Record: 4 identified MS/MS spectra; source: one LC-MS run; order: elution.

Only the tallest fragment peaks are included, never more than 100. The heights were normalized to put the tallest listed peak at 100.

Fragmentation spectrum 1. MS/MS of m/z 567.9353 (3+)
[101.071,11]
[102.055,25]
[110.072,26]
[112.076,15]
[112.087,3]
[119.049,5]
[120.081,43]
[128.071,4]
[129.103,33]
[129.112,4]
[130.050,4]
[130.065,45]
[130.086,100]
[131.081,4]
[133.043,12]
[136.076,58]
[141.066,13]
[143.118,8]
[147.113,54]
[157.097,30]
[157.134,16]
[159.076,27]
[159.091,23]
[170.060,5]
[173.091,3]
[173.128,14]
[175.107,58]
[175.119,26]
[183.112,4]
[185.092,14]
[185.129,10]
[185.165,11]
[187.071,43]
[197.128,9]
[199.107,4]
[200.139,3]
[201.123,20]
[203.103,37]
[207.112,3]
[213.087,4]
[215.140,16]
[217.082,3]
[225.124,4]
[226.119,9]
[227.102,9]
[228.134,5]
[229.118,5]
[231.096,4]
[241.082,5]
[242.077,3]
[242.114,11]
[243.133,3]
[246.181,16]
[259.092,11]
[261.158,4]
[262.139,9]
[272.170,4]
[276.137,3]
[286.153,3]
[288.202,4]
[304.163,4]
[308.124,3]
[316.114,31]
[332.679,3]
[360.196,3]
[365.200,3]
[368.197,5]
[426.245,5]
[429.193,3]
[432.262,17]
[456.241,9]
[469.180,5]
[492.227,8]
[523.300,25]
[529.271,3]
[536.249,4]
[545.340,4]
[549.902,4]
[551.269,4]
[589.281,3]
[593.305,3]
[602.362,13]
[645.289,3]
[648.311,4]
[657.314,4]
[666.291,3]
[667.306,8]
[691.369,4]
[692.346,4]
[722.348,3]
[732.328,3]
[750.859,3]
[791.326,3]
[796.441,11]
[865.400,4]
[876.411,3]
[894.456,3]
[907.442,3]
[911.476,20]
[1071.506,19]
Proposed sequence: TTGEELC(cam)N(deam)GHGLWVK
P(correct): 99%
Theoretical neutral mass: 1700.7828 Da; Intensity explained: 45%; Residues the ladder does not order: G3-E4, E5-L6, G9-H10
Interpreted peaks: imm E at 102.06, imm H at 110.07, y1-H2O at 129.10, y1-NH3 at 130.09, imm C(cam) at 133.04, y1 at 147.11, imm W at 159.09, a2 at 175.11, b2-H2O at 185.09, b2 at 203.10, b3-H2O at 242.11, y2 at 246.18, int GEE at 316.11, y3 at 432.26, y8 2+ at 456.24, y9 2+ at 536.25, y4 at 545.34, y5 at 602.36, y11-H2O 2+ at 648.31, y11 2+ at 657.31, b7 at 791.33, y7 at 796.44, y8-NH3 at 894.46, y8 at 911.48, y9 at 1071.51

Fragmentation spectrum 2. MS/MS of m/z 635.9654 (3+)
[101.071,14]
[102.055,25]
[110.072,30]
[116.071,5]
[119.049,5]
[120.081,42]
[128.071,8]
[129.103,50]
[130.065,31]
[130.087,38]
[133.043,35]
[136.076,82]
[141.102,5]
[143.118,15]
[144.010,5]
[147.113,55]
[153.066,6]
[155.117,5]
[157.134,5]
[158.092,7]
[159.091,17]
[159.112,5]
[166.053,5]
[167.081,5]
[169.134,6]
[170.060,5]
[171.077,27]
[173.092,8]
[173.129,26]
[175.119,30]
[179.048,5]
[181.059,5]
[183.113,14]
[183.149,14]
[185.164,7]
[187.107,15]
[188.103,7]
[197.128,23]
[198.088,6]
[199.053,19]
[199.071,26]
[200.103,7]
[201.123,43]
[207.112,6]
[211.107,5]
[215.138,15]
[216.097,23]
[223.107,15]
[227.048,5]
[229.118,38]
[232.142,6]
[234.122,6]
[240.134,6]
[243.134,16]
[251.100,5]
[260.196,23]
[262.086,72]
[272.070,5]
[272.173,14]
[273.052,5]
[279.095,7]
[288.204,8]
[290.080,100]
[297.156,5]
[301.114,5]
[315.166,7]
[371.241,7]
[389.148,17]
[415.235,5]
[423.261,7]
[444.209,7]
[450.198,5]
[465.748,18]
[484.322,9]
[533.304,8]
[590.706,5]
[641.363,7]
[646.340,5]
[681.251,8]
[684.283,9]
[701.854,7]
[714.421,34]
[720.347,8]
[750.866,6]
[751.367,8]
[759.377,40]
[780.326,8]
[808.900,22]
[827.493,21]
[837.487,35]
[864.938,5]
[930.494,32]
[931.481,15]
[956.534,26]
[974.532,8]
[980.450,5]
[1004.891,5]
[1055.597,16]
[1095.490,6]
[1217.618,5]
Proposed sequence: C(cam)EVN(deam)GQNEHPVFAYLK
P(correct): 95%
Theoretical neutral mass: 1904.8727 Da; Intensity explained: 46%; Residues the ladder does not order: C1-E2, G5-Q6, N7-E8, P10-V11, F12-A13
Interpreted peaks: imm Q at 101.07, imm E at 102.06, imm H at 110.07, imm F at 120.08, y1-H2O at 129.10, y1-NH3 at 130.09, a1 at 133.04, imm Y at 136.08, y1 at 147.11, y2 at 260.20, a2 at 262.09, b2-H2O at 272.07, b2 at 290.08, int N(deam)GQ at 301.11, b3 at 389.15, int PVFA at 415.24, y3 at 423.26, y5 at 641.36, y12 2+ at 701.85, y13-NH3 2+ at 750.87, y13-NH3 2+ isotope at 751.37, y13 2+ at 759.38, y14 2+ at 808.90, y7 at 837.49, y8 at 974.53, y10 at 1217.62

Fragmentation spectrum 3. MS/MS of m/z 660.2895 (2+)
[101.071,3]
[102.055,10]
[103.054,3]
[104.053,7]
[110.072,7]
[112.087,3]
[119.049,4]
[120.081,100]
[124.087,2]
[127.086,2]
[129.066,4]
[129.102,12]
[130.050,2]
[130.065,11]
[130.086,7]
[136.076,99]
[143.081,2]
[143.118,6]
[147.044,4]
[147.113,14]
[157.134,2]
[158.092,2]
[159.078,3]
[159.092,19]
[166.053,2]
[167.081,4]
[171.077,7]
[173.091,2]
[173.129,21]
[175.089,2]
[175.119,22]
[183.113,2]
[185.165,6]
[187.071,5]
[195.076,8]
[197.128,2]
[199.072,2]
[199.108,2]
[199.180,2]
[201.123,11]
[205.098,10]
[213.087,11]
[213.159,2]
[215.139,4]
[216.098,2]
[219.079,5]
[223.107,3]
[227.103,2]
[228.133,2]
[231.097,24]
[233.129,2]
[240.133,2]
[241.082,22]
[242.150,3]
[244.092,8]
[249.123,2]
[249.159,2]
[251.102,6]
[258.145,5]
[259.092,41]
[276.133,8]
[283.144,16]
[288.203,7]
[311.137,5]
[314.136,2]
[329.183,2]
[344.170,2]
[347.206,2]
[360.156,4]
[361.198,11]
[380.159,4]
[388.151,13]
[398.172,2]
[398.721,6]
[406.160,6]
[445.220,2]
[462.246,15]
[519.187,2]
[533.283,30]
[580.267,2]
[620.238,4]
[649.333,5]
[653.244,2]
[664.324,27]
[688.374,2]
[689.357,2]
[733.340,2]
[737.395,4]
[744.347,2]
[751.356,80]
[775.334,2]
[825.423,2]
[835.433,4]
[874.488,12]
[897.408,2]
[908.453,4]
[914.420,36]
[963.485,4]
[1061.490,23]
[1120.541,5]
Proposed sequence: EEFYSMATWR
P(correct): 99%
Theoretical neutral mass: 1318.5652 Da; Intensity explained: 67%; Residues the ladder does not order: none
Interpreted peaks: a1 at 102.06, imm M at 104.05, imm R-NH3 at 112.09, imm F at 120.08, imm Y at 136.08, y1-NH3 at 158.09, imm W at 159.09, int AT at 173.09, y1 at 175.12, int SM at 219.08, int YS-CO at 223.11, a2 at 231.10, b2-H2O at 241.08, int YS at 251.10, b2 at 259.09, int FY-CO at 283.14, int FY at 311.14, y2-NH3 at 344.17, y2 at 361.20, int FYS-H2O at 380.16, b3-H2O at 388.15, int FYS at 398.17, b3 at 406.16, y3-NH3 at 445.22, y3 at 462.25, y4 at 533.28, y5 at 664.32, y6-H2O at 733.34, y6 at 751.36, y7 at 914.42, y8 at 1061.49

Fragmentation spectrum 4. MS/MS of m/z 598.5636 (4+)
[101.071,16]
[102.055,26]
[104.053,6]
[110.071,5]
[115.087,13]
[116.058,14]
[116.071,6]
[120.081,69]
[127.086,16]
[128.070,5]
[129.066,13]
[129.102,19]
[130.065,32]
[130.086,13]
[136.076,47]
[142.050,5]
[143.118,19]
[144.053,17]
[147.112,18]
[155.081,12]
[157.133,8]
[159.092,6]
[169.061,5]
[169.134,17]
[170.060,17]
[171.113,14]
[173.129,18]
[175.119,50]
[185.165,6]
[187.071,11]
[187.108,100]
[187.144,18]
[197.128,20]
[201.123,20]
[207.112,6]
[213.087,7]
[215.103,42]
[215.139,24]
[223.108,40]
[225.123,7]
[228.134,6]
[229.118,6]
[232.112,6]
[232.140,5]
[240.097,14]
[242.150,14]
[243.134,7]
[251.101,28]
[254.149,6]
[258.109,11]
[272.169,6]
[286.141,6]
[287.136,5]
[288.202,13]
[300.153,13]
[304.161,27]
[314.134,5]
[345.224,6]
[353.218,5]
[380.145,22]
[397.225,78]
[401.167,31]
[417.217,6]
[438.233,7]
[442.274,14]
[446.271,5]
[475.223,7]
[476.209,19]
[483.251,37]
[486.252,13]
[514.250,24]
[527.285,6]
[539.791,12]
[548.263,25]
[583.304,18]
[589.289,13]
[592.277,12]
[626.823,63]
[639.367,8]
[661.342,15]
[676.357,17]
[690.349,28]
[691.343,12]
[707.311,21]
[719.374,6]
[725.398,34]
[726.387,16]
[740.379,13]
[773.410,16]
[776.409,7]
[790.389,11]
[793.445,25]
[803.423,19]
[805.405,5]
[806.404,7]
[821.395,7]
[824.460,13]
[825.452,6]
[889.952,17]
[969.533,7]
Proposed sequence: DVEGIVGLEQVSSLGDGPPGGRPR
P(correct): 99%
Theoretical neutral mass: 2390.2190 Da; Intensity explained: 37%; Residues the ladder does not order: D1-V2, E3-G4, G7-E9, G15-D16, G17-P18, P19-R22
Interpreted peaks: imm Q at 101.07, imm E at 102.06, y1 at 175.12, a2 at 187.11, b2 at 215.10, y2 at 272.17, int VEG at 286.14, int EGI at 300.15, y8 2+ at 397.23, b4 at 401.17, y10 2+ at 483.25, a5 at 486.25, b5 at 514.25, y11 2+ at 539.79, y12 2+ at 583.30, y13 2+ at 626.82, y6 at 639.37, y14 2+ at 676.36, y22 3+ at 726.39, y15 2+ at 740.38, y8-NH3 at 776.41, y8 at 793.45, y18 2+ at 889.95

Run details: Sample species: Homo sapiens. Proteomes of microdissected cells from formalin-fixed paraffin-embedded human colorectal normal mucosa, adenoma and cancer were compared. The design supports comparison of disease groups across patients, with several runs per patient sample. Sample details: material: colorectal tissue, microdissected cells (FFPE); clinical group: adenoma. Digested with trypsin. Ion dissociation was performed by HCD.